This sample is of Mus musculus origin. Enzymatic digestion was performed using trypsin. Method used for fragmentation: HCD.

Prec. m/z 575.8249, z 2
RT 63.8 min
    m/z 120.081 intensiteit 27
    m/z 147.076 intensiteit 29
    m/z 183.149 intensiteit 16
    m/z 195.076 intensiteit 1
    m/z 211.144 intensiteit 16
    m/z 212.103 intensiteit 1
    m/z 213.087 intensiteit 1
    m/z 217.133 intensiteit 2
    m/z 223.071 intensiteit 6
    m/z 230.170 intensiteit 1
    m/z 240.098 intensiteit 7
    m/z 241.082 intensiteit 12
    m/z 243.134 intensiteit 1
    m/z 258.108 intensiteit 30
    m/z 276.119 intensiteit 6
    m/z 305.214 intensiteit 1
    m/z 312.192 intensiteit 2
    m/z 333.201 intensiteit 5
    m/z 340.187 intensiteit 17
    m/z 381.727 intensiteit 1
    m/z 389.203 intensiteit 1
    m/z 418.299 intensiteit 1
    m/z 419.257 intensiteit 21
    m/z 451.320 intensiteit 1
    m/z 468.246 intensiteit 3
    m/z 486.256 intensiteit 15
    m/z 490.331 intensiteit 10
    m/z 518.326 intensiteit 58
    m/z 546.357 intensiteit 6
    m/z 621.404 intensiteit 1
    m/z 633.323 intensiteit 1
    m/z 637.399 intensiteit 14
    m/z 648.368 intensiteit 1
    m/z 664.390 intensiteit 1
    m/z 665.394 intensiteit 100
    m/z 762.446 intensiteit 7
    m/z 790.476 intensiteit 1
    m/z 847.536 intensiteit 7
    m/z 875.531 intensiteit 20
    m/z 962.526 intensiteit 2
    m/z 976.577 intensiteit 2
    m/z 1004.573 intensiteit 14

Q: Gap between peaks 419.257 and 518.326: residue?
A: The two peaks differ by 99.069; this matches valine (V), residue mass 99.068.

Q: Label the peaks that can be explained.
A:
147.076,y1 +Q
276.119,y2 +E
389.203,y3 +L
486.256,y4 +P
633.323,y5 +F
419.257,b1 +[TMTpro]-N
518.326,b2 +V
665.394,b3 +F
762.446,b4 +P
875.531,b5 +L
1004.573,b6 +E
258.108,y2-H2O
468.246,y4-H2O
648.368,b3-NH3
490.331,a2
637.399,a3
847.536,a5
976.577,a6
183.149,PL-CO internal
211.144,PL internal
243.134,LE internal
340.187,PLE internal
120.081,immonium F
305.214,intact tag

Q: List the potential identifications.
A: [TMTpro]-NVFPLEQ (prob. 99%)

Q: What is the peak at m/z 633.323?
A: m/z 633.323 = y5; the last 5 residues (FPLEQ), charge 1+.

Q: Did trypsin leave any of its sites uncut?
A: Zero.

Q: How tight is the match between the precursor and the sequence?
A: That is an error of -0.2 ppm, since the calculated m/z is 575.8250.

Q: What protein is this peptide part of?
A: Alpha-N-acetylglucosaminidase (Naglu, O88325), residues 698 to 704.